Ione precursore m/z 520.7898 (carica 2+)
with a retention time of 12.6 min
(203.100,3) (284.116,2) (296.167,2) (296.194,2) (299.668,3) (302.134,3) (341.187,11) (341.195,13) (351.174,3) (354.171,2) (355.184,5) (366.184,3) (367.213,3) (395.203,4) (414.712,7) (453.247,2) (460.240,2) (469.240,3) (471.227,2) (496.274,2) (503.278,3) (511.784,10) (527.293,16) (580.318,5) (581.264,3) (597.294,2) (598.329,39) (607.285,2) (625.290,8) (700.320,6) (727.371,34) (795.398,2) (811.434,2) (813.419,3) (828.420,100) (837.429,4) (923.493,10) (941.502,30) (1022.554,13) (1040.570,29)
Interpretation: VLTEASVHGK (0.99)
Monoisotopic mass: 1039.5662 Da
Intensity explained: 78%
Source protein: DNA-directed RNA polymerase subunit beta' (rpoC, Q9AAU1)
Residues: 1327-1336
Order not fixed by the main ion series: S6-V7, H8-K10
Assigned peaks:
(203.100,3)[none] (284.116,2)[none] (296.167,2)[none] (296.194,2)[b3-H2O] (299.668,3)[y6^2] (302.134,3)[internal TEA] (341.187,11)[none] (341.195,13)[y3] (351.174,3)[none] (354.171,2)[none] (355.184,5)[y7-H2O^2] (366.184,3)[none] (367.213,3)[none] (395.203,4)[internal ASVH] (414.712,7)[y8^2] (453.247,2)[none] (460.240,2)[none] (469.240,3)[none] (471.227,2)[none] (496.274,2)[b5-H2O] (503.278,3)[none] (511.784,10)[precursor-H2O^2] (527.293,16)[y5] (580.318,5)[y6-H2O] (581.264,3)[none] (597.294,2)[none] (598.329,39)[y6] (607.285,2)[none] (625.290,8)[none] (700.320,6)[none] (727.371,34)[y7] (795.398,2)[none] (811.434,2)[none] (813.419,3)[none] (828.420,100)[y8] (837.429,4)[none] (923.493,10)[y9-H2O] (941.502,30)[y9] (1022.554,13)[none] (1040.570,29)[precursor]

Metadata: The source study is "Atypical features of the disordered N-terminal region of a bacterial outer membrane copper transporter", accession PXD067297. Sample organism: Caulobacter vibrioides NA1000. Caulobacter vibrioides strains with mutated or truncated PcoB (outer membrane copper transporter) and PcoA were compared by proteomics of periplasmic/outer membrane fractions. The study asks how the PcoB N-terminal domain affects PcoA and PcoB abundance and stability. Sample conditions: strain: NA1000; medium: PYE. The peptides result from digestion with trypsin. Acquired on timsTOF Pro.